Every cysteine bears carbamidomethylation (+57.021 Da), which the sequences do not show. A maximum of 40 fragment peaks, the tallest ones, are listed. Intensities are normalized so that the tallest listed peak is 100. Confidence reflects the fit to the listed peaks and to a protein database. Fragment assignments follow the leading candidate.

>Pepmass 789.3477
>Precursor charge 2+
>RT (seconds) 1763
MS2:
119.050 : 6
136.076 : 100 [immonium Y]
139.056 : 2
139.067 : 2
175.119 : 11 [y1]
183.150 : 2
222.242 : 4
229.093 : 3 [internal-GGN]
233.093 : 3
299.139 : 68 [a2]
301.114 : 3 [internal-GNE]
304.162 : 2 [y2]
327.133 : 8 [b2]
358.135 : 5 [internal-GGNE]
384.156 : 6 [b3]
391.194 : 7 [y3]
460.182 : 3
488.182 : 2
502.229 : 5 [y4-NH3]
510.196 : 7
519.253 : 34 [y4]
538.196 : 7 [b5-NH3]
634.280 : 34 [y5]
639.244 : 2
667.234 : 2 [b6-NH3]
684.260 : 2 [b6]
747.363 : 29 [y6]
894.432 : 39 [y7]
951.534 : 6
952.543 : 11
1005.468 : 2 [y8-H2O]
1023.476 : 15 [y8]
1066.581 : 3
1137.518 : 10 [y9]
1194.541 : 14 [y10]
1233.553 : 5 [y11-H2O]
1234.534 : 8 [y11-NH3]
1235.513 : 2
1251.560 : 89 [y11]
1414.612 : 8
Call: YYGGNEFIDQSER, 0.99
Modified residues: none
Molecular formula: C69H96N18O25
Calculated mass: 1576.6794 Da
Mass error: +0.9 ppm
Cleavages seen: 11 of 12
Neutral mass: 1576.681 Da
Order taken from the database: none

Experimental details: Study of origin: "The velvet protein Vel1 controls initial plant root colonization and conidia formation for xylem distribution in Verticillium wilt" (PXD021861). The sample originates from Verticillium dahliae JR2. Recorded for this sample: strain: JR2; material: vegetative mycelium; medium: potato dextrose medium; time: 72 h growth; extract: GFP-Trap affinity pull-down eluate. Digested with trypsin. MS2 spectra: HCD, acquired on Q Exactive HF.